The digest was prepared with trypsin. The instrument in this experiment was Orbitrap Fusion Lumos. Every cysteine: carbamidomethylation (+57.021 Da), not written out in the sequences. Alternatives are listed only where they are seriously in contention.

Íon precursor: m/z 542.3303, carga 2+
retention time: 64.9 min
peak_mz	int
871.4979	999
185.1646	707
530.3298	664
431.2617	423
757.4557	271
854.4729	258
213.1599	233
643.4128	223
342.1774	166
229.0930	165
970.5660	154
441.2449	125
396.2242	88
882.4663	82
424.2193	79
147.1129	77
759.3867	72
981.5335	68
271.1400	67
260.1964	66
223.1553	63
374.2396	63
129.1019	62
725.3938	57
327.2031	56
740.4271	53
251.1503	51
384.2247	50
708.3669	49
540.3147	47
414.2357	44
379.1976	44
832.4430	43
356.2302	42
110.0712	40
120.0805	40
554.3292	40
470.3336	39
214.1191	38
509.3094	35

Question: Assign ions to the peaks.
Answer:
129.1019: y1-H2O
147.1129: y1
185.1646: a2
213.1599: b2
214.1191: internal-VN
229.0930: internal-NN
260.1964: y2
271.1400: internal-VGN
327.2031: b3
342.1774: internal-NNI
356.2302: y3-H2O
374.2396: y3
384.2247: internal-NIVG
414.2357: y4-NH3
424.2193: b4-NH3
431.2617: y4
441.2449: b4
530.3298: y5
554.3292: b5
643.4128: y6
740.4271: y7-NH3
757.4557: y7
854.4729: y8-NH3
871.4979: y8
970.5660: y9

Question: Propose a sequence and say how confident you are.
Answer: LVNNIVGNLK
Probability: 99%

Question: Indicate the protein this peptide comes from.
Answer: Catalase core domain-containing protein (g.15372, A0A1B6G2X4, Cuerna arida), residues 148 to 157.

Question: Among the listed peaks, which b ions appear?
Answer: b2, b3, b4 and b5.

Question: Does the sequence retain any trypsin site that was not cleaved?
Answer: Zero.